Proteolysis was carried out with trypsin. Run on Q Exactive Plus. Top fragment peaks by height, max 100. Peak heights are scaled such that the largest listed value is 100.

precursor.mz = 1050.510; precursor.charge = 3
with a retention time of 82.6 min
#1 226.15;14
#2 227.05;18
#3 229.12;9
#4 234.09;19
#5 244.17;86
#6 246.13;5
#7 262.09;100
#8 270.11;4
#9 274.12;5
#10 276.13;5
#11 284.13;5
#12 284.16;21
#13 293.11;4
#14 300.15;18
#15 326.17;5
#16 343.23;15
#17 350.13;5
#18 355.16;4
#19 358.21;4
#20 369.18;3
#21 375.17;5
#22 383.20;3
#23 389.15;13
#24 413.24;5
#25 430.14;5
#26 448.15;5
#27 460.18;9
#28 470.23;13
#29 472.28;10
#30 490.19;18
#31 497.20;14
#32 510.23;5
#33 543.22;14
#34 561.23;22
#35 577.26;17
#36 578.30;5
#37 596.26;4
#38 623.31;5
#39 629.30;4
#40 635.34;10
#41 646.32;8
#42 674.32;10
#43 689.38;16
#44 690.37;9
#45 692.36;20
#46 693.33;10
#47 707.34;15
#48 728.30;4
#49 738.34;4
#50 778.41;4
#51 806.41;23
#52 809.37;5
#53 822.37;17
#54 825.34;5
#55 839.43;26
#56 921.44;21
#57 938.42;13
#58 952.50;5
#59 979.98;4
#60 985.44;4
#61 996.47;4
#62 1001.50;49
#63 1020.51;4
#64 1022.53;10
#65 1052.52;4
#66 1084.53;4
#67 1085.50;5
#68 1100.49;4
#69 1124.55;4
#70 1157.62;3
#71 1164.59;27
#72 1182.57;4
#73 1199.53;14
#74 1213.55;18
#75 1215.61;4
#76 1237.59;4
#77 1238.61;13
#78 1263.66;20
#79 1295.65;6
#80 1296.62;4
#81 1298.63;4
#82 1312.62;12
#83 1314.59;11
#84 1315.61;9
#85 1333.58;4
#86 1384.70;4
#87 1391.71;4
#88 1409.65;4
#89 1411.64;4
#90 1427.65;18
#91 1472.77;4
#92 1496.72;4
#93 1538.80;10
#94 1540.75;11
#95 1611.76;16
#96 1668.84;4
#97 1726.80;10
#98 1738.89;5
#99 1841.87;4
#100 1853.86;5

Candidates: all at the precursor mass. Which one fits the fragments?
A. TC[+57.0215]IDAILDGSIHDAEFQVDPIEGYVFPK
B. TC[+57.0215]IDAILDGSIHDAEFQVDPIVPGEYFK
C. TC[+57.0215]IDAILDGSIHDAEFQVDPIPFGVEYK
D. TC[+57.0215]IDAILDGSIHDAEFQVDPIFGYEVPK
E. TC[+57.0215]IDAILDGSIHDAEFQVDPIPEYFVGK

D, peptide TC[+57.0215]IDAILDGSIHDAEFQVDPIFGYEVPK. Ion types: b and y; matched: 19 for A, 18 for B, 18 for C, 22 for D and 18 for E.

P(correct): 0.99
Assignments:
244.17 y2+
343.23 y3+
472.28 y4+
635.34 y5+
692.36 y6+
839.43 y7+
952.50 y8+
1164.59 y10+
1263.66 y11+
1391.71 y12+
1538.80 y13+
1738.89 y15+
1052.52 y18++
1124.55 y20++
1238.61 y22++
262.09 b2+
375.17 b3+
490.19 b4+
561.23 b5+
674.32 b6+
1296.62 b12+
1411.64 b13+
226.15 y2-H2O+
543.22 b5-H2O+
234.09 a2+
646.32 a6+
229.12 int. ID
246.13 int. C[+57.0215]I-CO
274.12 int. C[+57.0215]I
276.13 int. FQ
293.11 int. YE
300.15 int. IDA
326.17 int. DPI
350.13 int. GYE
358.21 int. PIF
389.15 int. C[+57.0215]ID
413.24 int. IDAI
460.18 int. C[+57.0215]IDA
497.20 int. FGYE
578.30 int. PIFGY
707.34 int. PIFGYE